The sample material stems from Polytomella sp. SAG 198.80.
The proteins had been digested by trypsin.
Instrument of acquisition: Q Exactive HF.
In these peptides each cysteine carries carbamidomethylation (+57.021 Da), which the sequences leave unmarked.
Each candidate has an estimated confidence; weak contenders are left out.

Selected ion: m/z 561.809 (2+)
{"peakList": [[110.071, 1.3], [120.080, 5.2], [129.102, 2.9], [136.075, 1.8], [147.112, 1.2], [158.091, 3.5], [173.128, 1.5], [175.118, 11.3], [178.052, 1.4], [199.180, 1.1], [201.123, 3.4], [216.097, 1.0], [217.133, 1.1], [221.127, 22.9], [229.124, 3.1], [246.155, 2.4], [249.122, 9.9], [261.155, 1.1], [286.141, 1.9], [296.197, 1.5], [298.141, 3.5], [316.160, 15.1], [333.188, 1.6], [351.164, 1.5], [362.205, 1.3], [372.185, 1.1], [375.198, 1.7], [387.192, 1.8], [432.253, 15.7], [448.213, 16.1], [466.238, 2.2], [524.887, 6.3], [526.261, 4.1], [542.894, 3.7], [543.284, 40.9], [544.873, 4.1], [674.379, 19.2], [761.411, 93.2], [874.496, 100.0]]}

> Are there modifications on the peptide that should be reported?
No, none.

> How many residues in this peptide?
A total of 10 residues.

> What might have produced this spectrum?
TFLSLLGSER
Certainty: 99%

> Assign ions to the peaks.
{"Imm-F": 120.08, "y1-NH3": 158.09, "int LS-CO": 173.13, "y1": 175.12, "int LS": 201.12, "a2": 221.13, "b2": 249.12, "b3": 362.21, "y4": 448.21, "y5-H2O": 543.28, "y6": 674.38, "y7": 761.41, "y8": 874.50}

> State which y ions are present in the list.
y1, y4, y6, y7 and y8.

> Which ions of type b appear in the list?
b2 and b3.

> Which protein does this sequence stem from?
TOG domain-containing protein (PPAR00522_LOCUS19826, A0A7S0VRT2, Polytomella parva), residues 173 to 182; number of other genes with the same peptide: 1.

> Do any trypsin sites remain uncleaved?
None.